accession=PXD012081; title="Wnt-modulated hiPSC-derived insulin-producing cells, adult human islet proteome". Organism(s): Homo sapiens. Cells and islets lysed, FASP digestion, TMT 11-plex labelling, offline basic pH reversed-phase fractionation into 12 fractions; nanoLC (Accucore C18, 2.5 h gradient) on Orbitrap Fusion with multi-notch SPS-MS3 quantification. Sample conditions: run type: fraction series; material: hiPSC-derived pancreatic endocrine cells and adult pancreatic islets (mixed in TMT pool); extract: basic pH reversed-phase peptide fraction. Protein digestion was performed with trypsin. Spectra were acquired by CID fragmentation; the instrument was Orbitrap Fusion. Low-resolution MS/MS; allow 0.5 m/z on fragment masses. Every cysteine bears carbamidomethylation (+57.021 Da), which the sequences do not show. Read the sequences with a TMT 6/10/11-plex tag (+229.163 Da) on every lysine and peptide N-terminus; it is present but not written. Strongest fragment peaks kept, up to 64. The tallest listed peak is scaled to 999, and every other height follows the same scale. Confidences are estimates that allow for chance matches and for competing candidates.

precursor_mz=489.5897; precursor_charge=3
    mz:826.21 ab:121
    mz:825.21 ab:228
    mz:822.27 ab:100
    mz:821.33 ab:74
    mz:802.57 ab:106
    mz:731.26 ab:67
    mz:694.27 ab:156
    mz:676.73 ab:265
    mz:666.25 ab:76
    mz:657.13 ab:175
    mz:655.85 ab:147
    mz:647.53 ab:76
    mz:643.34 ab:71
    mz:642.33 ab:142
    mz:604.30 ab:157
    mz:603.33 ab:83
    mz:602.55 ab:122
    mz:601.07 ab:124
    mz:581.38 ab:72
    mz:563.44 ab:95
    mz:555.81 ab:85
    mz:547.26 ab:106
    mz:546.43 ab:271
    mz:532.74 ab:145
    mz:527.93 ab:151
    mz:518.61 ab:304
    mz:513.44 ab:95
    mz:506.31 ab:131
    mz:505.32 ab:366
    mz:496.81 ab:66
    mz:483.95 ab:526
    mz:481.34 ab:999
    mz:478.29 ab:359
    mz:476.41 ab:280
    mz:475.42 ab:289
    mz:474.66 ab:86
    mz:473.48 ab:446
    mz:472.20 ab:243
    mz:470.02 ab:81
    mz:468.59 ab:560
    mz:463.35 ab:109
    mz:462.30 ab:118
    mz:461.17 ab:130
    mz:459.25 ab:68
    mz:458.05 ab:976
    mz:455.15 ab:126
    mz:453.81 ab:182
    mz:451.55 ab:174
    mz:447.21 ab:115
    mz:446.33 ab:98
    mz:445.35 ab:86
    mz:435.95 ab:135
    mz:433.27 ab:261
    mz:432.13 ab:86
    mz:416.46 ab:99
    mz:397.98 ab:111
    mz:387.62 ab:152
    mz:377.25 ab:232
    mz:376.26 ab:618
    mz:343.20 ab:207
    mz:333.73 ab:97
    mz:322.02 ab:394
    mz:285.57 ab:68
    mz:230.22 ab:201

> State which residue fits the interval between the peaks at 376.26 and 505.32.
Observed difference: 129.06. Matching residue: glutamate (E). Residue mass: 129.04.

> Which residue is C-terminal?
Lysine, i.e. K.

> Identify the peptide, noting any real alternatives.
1) MDAFMHEK: 95%

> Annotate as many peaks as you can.
322.02 -> y3++, 376.26 -> y1+, 483.95 -> p-H2O+++, 505.32 -> y2+, 506.31 -> y2+ M+1, 546.43 -> b7++, 642.33 -> y3+, 643.34 -> y3+ M+1, 694.27 -> b4+